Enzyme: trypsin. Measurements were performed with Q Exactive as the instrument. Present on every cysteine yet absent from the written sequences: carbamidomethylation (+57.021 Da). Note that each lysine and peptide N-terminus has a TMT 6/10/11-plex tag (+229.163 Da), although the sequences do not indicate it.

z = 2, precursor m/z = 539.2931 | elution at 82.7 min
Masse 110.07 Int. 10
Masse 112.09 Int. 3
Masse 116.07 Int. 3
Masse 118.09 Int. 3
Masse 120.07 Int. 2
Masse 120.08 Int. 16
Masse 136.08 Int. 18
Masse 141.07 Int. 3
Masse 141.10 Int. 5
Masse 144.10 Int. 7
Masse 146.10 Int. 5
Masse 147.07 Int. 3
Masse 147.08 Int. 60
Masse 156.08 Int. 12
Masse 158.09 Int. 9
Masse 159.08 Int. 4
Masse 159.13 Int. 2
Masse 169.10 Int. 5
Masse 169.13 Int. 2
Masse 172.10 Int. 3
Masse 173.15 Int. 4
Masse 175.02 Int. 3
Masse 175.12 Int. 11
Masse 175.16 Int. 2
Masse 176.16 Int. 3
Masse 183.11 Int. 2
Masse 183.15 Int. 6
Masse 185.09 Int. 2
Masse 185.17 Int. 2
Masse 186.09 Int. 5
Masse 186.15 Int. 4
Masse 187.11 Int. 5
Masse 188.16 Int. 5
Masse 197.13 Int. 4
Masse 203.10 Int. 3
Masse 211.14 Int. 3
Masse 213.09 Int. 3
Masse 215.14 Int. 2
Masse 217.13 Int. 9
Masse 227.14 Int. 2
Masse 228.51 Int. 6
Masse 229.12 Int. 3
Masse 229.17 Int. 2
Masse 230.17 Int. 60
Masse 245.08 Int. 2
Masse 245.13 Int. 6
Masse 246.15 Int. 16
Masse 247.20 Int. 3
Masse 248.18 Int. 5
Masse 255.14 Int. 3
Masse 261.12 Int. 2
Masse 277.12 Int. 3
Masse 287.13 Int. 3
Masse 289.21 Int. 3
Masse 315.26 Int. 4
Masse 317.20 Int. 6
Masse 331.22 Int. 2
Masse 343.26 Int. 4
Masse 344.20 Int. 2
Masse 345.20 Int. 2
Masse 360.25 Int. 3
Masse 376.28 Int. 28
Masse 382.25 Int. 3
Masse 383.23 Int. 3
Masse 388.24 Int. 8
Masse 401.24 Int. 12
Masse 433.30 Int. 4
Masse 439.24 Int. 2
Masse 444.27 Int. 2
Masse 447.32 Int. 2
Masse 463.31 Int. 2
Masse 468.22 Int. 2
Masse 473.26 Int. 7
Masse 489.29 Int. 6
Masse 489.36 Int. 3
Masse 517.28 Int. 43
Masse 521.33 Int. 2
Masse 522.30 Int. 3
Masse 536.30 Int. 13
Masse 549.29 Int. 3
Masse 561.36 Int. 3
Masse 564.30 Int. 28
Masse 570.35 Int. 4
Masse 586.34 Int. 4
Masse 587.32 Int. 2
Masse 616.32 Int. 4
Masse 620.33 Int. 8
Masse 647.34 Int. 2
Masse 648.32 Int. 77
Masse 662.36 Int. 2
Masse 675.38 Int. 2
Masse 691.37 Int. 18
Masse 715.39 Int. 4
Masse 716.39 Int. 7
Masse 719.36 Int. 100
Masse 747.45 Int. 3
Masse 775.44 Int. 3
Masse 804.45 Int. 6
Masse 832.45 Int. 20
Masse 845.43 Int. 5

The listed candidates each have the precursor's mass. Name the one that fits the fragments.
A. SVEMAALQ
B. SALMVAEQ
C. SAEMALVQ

Answer: C
The number of matched b and y ions is 2 for A, 3 for B and 8 for C.

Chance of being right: 99%
Peak annotations: 147.08 y1, 229.12 y2-NH3, 230.17 cleaved tag, 246.15 y2, 289.21 a1, 317.20 b1, 360.25 a2, 388.24 b2, 489.29 a3, 517.28 b3, 620.33 a4, 648.32 b4, 691.37 a5, 719.36 b5, 804.45 a6, 832.45 b6